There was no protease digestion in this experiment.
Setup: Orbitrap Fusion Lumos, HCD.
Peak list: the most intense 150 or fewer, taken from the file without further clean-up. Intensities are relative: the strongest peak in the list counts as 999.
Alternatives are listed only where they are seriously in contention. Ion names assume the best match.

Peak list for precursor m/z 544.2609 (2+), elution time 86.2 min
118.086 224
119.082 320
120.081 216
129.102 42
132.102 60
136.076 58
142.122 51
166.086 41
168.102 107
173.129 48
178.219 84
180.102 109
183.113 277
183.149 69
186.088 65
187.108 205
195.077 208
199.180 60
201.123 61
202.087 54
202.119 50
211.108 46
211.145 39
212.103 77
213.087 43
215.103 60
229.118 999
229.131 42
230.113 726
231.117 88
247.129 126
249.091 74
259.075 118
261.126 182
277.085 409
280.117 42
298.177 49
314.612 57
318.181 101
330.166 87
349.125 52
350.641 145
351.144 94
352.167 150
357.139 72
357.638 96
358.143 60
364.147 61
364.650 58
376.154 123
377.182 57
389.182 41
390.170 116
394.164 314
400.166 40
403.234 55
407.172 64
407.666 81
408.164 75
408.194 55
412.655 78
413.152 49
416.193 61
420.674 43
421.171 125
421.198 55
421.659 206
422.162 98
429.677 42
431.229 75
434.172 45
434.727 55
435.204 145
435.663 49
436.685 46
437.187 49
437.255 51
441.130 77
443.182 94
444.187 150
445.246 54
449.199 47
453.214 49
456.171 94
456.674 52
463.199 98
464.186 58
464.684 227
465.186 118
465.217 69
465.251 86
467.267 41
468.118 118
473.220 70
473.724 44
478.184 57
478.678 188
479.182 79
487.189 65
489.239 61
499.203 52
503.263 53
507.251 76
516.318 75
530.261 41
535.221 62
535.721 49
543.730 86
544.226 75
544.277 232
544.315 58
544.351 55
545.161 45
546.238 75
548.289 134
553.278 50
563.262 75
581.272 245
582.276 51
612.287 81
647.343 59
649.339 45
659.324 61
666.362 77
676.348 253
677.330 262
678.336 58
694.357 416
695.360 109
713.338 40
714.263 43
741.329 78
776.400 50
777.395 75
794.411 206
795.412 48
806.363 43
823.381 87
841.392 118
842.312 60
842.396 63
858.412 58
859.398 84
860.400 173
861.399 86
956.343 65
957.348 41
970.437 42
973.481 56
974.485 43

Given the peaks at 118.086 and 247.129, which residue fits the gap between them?
The gap amounts to 129.043; the matching residue is glutamate (E) at residue mass 129.043.

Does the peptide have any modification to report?
Yes. Modification(s): oxidation on M7.

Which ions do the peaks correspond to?
- y1 +V, 118.086
- y2 +E, 247.129
- y3 +M(+15.99), 394.164
- y4 +L, 507.251
- y7 +FGF, 858.412
- b2 +TQ, 230.113
- b3 +F, 377.182
- b5 +GF, 581.272
- b6 +L, 694.357
- b7 +M(+15.99), 841.392
- b8 +E, 970.437
- y2-H2O, 229.118
- y3-CH4SO, 330.166
- y3-H2O, 376.154
- y4-H2O, 489.239
- y6-CH4SO, 647.343
- y7-CH4SO, 794.411
- b2-H2O, 212.103
- b2-NH3, 213.087
- b4-H2O, 416.193
- b5-H2O, 563.262
- b6-H2O, 676.348
- b6-NH3, 677.330
- b7-CH4SO, 777.395
- b7-H2O, 823.381
- a2, 202.119
- a5, 553.278
- a6, 666.362
- int. GFL, 318.181
- int. FGF, 352.167
- int. LM(+15.99)E, 390.170
- int. FLM(+15.99), 408.194
- int. GFLM(+15.99), 465.217
- int. FGFL, 465.251
- imm. F, 120.081
- b2 iso1, 231.117
- b5 iso1, 582.276
- b6-NH3 iso1, 678.336
- b6 iso1, 695.360
- y7-CH4SO iso1, 795.412
- b7 iso1, 842.396

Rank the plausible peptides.
TQFGFLM(+15.99)EV
Certainty: 99%

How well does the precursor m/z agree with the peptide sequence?
The calculated m/z is 544.2601, so the error is +1.5 ppm.

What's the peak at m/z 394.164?
At m/z 394.164: y3, corresponding to the last 3 residues (MEV), charge 1+.

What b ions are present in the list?
b2, b3, b5, b6, b7 and b8.

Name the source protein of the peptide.
Caspase recruitment domain-containing protein 6 (CARD6, Q9BX69), residues 541 to 549.